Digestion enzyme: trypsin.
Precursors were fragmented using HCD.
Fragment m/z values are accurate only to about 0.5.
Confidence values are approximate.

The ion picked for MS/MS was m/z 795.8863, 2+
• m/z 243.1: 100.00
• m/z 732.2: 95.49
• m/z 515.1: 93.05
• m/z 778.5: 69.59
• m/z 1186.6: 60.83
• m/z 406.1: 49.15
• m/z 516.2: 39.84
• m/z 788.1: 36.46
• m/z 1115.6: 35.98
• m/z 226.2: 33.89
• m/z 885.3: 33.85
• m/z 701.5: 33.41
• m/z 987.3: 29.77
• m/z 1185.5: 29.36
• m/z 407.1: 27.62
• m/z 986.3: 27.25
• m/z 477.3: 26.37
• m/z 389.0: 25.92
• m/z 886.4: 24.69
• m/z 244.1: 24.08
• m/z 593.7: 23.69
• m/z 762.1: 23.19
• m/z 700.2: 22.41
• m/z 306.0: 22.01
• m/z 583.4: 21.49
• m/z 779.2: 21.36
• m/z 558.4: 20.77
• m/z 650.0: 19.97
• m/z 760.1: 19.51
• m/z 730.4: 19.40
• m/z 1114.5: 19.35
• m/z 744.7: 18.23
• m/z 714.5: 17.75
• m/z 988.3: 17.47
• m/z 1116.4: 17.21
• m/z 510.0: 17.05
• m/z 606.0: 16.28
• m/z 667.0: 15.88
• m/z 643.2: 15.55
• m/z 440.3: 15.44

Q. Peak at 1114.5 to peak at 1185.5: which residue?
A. They sit 71.0 apart, and that matches alanine (A) (residue mass 71.0).

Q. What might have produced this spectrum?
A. NQYAQTNAGKPQDR, 99%

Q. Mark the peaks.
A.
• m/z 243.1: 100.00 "b(2)"
• m/z 732.2: 95.49 "n/a"
• m/z 515.1: 93.05 "y(4)"
• m/z 778.5: 69.59 "n/a"
• m/z 1186.6: 60.83 "n/a"
• m/z 406.1: 49.15 "b(3)"
• m/z 516.2: 39.84 "y(4) M+1"
• m/z 788.1: 36.46 "n/a"
• m/z 1115.6: 35.98 "n/a"
• m/z 226.2: 33.89 "n/a"
• m/z 885.3: 33.85 "y(8)"
• m/z 701.5: 33.41 "n/a"
• m/z 987.3: 29.77 "n/a"
• m/z 1185.5: 29.36 "y(11)"
• m/z 407.1: 27.62 "n/a"
• m/z 986.3: 27.25 "y(9)"
• m/z 477.3: 26.37 "b(4)"
• m/z 389.0: 25.92 "b(3)-NH3"
• m/z 886.4: 24.69 "y(8) M+1"
• m/z 244.1: 24.08 "n/a"
• m/z 593.7: 23.69 "n/a"
• m/z 762.1: 23.19 "n/a"
• m/z 700.2: 22.41 "y(6)"
• m/z 306.0: 22.01 "n/a"
• m/z 583.4: 21.49 "n/a"
• m/z 779.2: 21.36 "n/a"
• m/z 558.4: 20.77 "n/a"
• m/z 650.0: 19.97 "n/a"
• m/z 760.1: 19.51 "n/a"
• m/z 730.4: 19.40 "n/a"
• m/z 1114.5: 19.35 "y(10)"
• m/z 744.7: 18.23 "n/a"
• m/z 714.5: 17.75 "n/a"
• m/z 988.3: 17.47 "n/a"
• m/z 1116.4: 17.21 "n/a"
• m/z 510.0: 17.05 "n/a"
• m/z 606.0: 16.28 "n/a"
• m/z 667.0: 15.88 "n/a"
• m/z 643.2: 15.55 "y(5)"
• m/z 440.3: 15.44 "n/a"

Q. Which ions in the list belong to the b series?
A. b2, b3 and b4.

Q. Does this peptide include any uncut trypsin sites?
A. Zero.

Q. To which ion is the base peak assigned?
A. mz=243.1; ion=b(2); description=the first 2 residues (NQ), charge 1+

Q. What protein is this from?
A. Toxin YeeF (yeeF, O31506), residues 560 to 573.